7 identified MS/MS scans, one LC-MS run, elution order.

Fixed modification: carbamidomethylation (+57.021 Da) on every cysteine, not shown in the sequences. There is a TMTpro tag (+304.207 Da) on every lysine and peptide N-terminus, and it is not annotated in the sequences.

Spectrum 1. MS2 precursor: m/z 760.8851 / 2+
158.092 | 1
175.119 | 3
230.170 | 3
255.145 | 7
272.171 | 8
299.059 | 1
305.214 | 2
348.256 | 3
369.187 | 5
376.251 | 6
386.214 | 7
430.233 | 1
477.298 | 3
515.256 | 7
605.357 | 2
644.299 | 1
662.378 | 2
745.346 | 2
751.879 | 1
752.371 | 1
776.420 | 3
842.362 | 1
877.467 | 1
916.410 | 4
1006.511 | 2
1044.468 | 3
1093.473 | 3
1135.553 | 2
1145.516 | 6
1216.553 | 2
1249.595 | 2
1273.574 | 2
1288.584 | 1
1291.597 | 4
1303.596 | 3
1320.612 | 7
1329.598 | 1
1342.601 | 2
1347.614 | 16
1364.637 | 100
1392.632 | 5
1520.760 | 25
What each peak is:
175.119 → y1 +R
272.171 → y2 +P
386.214 → y3 +N
515.256 → y4 +E
644.299 → y5 +E
745.346 → y6 +T
916.410 → y8 +GN
1044.468 → y9 +Q
1145.516 → y10 +T
376.251 → b1 +A
477.298 → b2 +T
605.357 → b3 +Q
662.378 → b4 +G
776.420 → b5 +N
877.467 → b6 +T
1006.511 → b7 +E
1135.553 → b8 +E
1249.595 → b9 +N
158.092 → y1-17
255.145 → y2-17
369.187 → y3-17
842.362 → y7-17
348.256 → a1
751.879 → p-18^2+
752.371 → p-17^2+
1520.760 → p
305.214 → tag ion
Proposed peptides: {"ATQGNTEENPR": 0.99}
Elemental formula: C55[13C]7H102N18[15N]2O24 | Calculated monoisotopic mass: 1519.7551 Da

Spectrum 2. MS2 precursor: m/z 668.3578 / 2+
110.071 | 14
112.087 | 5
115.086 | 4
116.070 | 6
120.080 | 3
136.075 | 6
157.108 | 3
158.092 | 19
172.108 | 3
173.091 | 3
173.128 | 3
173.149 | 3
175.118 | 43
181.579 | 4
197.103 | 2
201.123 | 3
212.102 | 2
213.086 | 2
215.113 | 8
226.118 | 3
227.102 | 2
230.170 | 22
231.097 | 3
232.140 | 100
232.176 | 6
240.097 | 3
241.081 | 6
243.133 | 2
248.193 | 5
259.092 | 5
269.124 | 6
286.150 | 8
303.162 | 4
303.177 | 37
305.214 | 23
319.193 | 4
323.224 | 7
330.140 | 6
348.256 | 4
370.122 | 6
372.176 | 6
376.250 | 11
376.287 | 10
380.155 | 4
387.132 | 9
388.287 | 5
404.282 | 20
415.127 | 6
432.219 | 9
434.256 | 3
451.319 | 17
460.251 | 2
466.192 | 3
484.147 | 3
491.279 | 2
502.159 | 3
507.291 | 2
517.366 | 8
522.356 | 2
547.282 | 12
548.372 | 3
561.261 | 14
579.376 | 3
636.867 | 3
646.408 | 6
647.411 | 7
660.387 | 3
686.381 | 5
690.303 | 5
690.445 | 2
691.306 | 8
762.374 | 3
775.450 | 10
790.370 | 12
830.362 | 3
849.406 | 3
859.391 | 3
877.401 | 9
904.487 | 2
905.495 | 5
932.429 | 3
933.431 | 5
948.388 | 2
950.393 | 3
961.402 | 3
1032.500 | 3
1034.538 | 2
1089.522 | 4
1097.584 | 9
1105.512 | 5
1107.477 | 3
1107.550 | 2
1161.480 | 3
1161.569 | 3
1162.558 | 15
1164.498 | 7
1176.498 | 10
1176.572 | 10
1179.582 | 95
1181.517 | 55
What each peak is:
175.118 → y1 +R
303.177 → y2 +Q
432.219 → y3 +E
561.261 → y4 +E
690.303 → y5 +E
932.429 → y7 +LE
404.282 → b1 +V
517.366 → b2 +L
646.408 → b3 +E
775.450 → b4 +E
904.487 → b5 +E
157.108 → y1-18
158.092 → y1-17
286.150 → y2-17
376.287 → a1
372.176 → int(LEE)
112.087 → immonium R-17
305.214 → tag ion
Proposed peptides: {"VLEEEEQR": 0.99}
Elemental formula: C50[13C]7H95N13[15N]2O21 | Calculated monoisotopic mass: 1334.7002 Da

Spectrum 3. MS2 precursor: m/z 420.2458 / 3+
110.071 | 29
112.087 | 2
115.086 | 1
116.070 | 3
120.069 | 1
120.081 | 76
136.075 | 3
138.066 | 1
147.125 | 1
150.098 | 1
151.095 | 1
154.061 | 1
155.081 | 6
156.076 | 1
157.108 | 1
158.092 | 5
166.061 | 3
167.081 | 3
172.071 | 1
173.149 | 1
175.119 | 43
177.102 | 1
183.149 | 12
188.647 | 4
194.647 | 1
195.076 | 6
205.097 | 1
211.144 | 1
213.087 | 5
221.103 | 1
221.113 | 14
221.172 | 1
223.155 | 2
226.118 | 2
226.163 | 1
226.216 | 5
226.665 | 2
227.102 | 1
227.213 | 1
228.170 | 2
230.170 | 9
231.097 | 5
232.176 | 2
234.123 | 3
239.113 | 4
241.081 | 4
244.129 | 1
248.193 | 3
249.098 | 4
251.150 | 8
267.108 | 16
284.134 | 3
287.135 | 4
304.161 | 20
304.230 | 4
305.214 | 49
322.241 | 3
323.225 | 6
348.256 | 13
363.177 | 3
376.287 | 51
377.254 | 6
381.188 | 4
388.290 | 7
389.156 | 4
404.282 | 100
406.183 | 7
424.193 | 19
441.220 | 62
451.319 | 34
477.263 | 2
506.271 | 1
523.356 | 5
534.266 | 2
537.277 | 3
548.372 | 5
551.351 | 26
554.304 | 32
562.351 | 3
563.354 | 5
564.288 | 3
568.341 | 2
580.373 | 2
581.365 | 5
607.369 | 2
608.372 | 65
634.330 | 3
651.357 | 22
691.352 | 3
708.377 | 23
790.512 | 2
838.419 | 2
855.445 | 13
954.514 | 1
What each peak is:
175.119 → y1 +R
304.161 → y2 +E
441.220 → y3 +H
221.113 → y3^2+
554.304 → y4 +I
651.357 → y5 +P
708.377 → y6 +G
855.445 → y7 +F
404.282 → b1 +V
551.351 → b2 +F
608.372 → b3 +G
157.108 → y1-18
158.092 → y1-17
287.135 → y2-17
424.193 → y3-17
537.277 → y4-17
634.330 → y5-17
691.352 → y6-17
838.419 → y7-17
376.287 → a1
523.356 → a2
580.373 → a3
155.081 → int(GP)
177.102 → int(FG-28)
183.149 → int(PI-28)
205.097 → int(FG)
211.144 → int(PI)
223.155 → int(IH-28)
239.113 → int(HE-28)
249.098 → int(HE-18)
251.150 → int(IH)
267.108 → int(HE)
110.071 → immonium H
112.087 → immonium R-17
120.081 → immonium F
305.214 → tag ion
Proposed peptides: {"VFGPIHER": 0.99}
Elemental formula: C52[13C]7H92N14[15N]2O14 | Calculated monoisotopic mass: 1257.7154 Da

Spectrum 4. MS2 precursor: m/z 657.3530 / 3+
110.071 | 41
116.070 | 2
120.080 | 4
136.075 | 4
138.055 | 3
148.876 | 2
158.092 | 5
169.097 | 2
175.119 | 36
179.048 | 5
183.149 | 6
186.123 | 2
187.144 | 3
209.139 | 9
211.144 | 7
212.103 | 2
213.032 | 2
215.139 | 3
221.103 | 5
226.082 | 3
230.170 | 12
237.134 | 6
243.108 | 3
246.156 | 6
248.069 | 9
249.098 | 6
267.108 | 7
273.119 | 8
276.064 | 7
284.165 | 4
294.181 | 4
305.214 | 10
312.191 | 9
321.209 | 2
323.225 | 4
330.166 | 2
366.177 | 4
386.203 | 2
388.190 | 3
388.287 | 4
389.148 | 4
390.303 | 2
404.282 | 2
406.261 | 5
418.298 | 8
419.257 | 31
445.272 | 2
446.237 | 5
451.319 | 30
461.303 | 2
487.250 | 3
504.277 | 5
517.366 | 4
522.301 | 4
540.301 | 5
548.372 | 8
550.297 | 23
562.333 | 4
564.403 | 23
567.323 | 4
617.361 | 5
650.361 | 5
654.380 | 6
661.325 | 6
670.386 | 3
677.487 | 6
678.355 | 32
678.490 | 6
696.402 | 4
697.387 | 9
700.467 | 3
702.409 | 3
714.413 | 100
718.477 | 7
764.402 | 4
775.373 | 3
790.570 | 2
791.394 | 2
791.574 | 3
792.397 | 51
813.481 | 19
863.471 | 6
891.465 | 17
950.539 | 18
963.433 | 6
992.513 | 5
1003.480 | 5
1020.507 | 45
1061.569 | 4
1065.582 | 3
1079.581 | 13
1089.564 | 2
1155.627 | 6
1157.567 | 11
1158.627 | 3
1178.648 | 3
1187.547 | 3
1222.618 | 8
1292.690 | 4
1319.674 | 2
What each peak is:
175.119 → y1 +R
504.277 → y4 +TLD
617.361 → y5 +L
714.413 → y6 +P
813.481 → y7 +V
950.539 → y8 +H
1079.581 → y9 +E
1178.648 → y10 +V
1292.690 → y11 +N
419.257 → b1 +N
550.297 → b2 +M
678.355 → b3 +Q
792.397 → b4 +N
891.465 → b5 +V
1020.507 → b6 +E
1157.567 → b7 +H
158.092 → y1-17
273.119 → y2-17
386.203 → y3-17
487.250 → y4-17
696.402 → y6-18
697.387 → y6-17
1061.569 → y9-18
661.325 → b3-17
775.373 → b4-17
1003.480 → b6-17
522.301 → a2
650.361 → a3
764.402 → a4
863.471 → a5
992.513 → a6
183.149 → int(PL-28)
187.144 → int(LT-28)
209.139 → int(HV-28)
211.144 → int(PL)
215.139 → int(LT)
237.134 → int(HV)
243.108 → int(QN)
249.098 → int(EH-18)
267.108 → int(EH)
294.181 → int(PLT-18)
312.191 → int(PLT)
330.166 → int(TLD)
366.177 → int(VEH)
540.301 → int(PLTLD)
110.071 → immonium H
305.214 → tag ion
Proposed peptides: {"NMQNVEHVPLTLDR": 0.99}
Elemental formula: C78[13C]7H141N23[15N]2O26S | Calculated monoisotopic mass: 1969.0376 Da

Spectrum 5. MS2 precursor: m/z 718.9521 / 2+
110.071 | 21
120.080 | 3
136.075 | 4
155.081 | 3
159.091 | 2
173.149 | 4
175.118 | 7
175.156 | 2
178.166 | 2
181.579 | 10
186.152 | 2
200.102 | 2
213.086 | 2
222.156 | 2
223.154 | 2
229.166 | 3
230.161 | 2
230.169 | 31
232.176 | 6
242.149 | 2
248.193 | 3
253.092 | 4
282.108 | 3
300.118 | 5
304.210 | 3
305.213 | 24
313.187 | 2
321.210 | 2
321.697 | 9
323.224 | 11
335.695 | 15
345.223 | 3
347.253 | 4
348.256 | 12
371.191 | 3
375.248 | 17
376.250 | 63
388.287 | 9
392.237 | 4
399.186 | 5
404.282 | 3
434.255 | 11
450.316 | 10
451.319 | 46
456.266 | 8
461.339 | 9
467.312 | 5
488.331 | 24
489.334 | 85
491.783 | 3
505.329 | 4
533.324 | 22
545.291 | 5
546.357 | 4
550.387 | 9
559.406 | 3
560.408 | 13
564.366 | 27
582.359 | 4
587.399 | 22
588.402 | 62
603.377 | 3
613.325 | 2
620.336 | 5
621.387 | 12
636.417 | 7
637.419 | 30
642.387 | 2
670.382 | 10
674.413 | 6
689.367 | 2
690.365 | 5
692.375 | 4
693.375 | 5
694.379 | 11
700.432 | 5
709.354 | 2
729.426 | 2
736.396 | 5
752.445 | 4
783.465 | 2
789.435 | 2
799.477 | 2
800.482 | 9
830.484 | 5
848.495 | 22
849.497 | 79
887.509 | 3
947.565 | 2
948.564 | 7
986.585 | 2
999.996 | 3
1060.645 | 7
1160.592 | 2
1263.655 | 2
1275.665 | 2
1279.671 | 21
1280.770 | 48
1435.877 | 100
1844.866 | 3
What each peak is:
451.319 → y1 +K
550.387 → y2 +V
637.419 → y3 +S
752.445 → y4 +D
849.497 → y5 +P
948.564 → y6 +V
376.250 → b1 +A
489.334 → b2 +L
588.402 → b3 +V
800.482 → b5 +PD
887.509 → b6 +S
986.585 → b7 +V
348.256 → a1
461.339 → a2
560.408 → a3
282.108 → int(PDS-18)
300.118 → int(PDS)
399.186 → int(VPDS)
305.213 → tag ion
Proposed peptides: {"ALVPDSVK": 0.99}
Elemental formula: C53[13C]14H115N11[15N]4O18 | Calculated monoisotopic mass: 1435.8896 Da

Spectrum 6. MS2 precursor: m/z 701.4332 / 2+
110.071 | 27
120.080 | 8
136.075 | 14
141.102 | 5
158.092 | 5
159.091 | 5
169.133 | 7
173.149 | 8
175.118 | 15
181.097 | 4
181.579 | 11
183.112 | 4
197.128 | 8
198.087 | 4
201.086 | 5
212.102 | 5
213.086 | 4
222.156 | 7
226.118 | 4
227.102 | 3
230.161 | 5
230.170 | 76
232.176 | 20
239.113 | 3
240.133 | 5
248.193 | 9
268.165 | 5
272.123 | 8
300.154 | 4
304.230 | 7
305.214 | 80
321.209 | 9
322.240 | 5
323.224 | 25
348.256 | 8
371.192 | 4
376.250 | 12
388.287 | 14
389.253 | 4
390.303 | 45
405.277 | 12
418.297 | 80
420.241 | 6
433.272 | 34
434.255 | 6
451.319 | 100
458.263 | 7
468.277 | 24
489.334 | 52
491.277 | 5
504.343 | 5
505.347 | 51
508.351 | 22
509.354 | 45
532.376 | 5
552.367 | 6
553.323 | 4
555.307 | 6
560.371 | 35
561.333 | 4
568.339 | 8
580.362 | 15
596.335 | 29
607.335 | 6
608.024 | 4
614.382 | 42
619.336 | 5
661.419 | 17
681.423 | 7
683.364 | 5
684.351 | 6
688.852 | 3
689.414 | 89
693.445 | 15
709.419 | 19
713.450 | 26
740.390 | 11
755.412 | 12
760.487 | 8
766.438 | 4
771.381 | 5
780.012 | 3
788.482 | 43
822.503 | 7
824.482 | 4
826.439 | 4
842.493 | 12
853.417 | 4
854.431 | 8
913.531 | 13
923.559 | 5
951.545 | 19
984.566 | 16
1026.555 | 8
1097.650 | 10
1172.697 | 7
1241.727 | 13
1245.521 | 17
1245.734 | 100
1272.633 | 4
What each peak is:
451.319 → y1 +K
614.382 → y2 +Y
713.450 → y3 +V
842.493 → y4 +E
913.531 → y5 +A
984.566 → y6 +A
418.297 → b1 +L
489.334 → b2 +A
560.371 → b3 +A
689.414 → b4 +E
788.482 → b5 +V
951.545 → b6 +Y
824.482 → y4-18
390.303 → a1
532.376 → a3
661.419 → a4
760.487 → a5
272.123 → int(AAE)
300.154 → int(AEV)
371.192 → int(AAEV)
136.075 → immonium Y
305.214 → tag ion
Proposed peptides: {"LAAEVYK": 0.99}
Elemental formula: C53[13C]14H110N10[15N]4O17 | Calculated monoisotopic mass: 1400.8524 Da

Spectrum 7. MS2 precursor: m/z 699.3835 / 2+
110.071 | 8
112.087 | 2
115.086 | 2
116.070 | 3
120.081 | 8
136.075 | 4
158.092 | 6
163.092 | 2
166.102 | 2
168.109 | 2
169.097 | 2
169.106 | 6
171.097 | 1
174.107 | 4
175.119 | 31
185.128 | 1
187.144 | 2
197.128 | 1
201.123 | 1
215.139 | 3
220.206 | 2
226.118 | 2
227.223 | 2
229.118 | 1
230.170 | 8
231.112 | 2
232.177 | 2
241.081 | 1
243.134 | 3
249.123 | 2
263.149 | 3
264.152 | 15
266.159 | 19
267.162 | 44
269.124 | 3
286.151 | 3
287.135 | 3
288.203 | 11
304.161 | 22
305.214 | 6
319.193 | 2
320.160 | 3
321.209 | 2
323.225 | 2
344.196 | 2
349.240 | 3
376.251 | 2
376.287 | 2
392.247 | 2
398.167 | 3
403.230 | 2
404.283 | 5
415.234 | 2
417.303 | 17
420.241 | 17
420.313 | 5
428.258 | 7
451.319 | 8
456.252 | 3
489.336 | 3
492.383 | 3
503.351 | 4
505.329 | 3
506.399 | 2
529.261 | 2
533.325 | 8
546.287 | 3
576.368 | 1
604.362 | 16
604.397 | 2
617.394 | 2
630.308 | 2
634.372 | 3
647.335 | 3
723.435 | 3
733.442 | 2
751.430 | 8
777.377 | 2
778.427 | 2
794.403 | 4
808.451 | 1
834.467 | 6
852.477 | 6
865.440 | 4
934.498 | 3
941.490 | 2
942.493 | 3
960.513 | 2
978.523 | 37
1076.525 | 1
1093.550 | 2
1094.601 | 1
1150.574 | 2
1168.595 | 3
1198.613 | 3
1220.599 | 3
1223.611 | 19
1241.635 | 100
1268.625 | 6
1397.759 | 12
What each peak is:
175.119 → y1 +R
304.161 → y2 +E
546.287 → y4 +LE
647.335 → y5 +T
794.403 → y6 +F
865.440 → y7 +A
978.523 → y8 +L
420.241 → b1 +D
533.325 → b2 +L
604.362 → b3 +A
751.430 → b4 +F
852.477 → b5 +T
1094.601 → b7 +LE
158.092 → y1-17
286.151 → y2-18
287.135 → y2-17
529.261 → y4-17
630.308 → y5-17
777.377 → y6-17
960.513 → y8-18
834.467 → b5-18
392.247 → a1
505.329 → a2
576.368 → a3
723.435 → a4
1397.759 → p
320.160 → int(AFT)
112.087 → immonium R-17
120.081 → immonium F
305.214 → tag ion
Proposed peptides: {"DLAFTLEER": 0.99}
Elemental formula: C56[13C]7H101N13[15N]2O20 | Calculated monoisotopic mass: 1396.7523 Da

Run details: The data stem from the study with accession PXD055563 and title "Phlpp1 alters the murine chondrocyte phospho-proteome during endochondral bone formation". The analysed material came from Mus musculus. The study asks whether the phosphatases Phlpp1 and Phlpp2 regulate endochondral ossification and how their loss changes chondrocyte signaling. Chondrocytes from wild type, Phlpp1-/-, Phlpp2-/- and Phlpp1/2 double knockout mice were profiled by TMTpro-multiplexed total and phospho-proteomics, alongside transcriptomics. Sample conditions: material: chondrocytes; extract: total protein (unenriched); fraction: 10. Proteolytic enzyme: trypsin. Acquisition instrument: Orbitrap Fusion Lumos.